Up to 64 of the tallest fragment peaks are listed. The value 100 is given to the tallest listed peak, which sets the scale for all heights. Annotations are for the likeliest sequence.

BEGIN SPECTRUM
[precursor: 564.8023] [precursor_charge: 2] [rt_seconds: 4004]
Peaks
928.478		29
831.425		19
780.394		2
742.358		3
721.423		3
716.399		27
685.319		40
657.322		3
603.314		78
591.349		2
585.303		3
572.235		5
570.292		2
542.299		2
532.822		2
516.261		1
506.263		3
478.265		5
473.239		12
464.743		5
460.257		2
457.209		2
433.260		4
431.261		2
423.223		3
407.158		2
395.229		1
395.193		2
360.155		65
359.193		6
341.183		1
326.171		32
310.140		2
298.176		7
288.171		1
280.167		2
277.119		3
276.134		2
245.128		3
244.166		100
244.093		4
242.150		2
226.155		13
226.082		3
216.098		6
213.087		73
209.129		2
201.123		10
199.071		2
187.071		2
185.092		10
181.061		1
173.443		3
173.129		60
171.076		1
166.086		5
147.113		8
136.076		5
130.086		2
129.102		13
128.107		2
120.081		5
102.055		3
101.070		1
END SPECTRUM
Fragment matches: 120.081 immonium F | 129.102 y1-H2O+ | 130.086 y1-NH3+ | 147.113 y1+ | 173.129 a2+ | 185.092 internal PD-CO | 201.123 b2+ | 213.087 internal PD | 226.155 y2-H2O+ | 244.166 y2+ | 245.128 internal PF | 280.167 b3-H2O+ | 298.176 b3+ | 326.171 internal LPD | 341.183 y3-H2O+ | 359.193 y3+ | 360.155 internal PFD | 395.193 b4-H2O+ | 423.223 internal PDIP | 457.209 internal PFDP | 464.743 y8++ | 473.239 internal DIPF | 506.263 y4+ | 570.292 internal PDIPF | 585.303 y5-H2O+ | 603.314 y5+ | 685.319 internal PDIPFD | 716.399 y6+ | 831.425 y7+ | 928.478 y8+
First choice: SLPDIPFDPK
Match confidence: 99%
PTMs: none
Theoretical neutral mass: 1127.5863 Da
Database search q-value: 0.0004
Protein: RNA polymerase II-associated factor 1 homolog (PAF1, Q8N7H5)
Protein positions: 38-47
Measured neutral mass: 1127.590 Da
Order taken from the database: S1-L2

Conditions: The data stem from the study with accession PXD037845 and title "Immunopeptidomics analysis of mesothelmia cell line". Sample: Homo sapiens. Digestion protocol: none (no protease). Mass spectrometer used: Orbitrap Fusion.